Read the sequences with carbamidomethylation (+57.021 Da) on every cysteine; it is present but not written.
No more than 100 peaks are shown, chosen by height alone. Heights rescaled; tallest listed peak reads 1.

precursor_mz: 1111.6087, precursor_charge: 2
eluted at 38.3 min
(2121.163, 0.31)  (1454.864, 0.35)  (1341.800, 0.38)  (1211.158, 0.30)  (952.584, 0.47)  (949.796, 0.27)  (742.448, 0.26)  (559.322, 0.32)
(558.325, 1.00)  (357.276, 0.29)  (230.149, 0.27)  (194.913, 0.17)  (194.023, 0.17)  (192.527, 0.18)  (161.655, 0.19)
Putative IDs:
- FGATYDILFLEPILAPLNSK (prob. 0.90)
Modifications: none | Chemical formula: C107H164N22O29 | Calculated mass: 2221.2035 Da | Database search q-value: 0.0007 | Neutral mass: 2221.203 Da
Assigned peaks:
558.325: y5+
742.448: y7+
952.584: y9+
1454.864: y13+

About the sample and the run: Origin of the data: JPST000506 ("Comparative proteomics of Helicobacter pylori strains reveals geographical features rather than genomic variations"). The sample: organism: Helicobacter pylori. Peptides were produced with trypsin as the protease.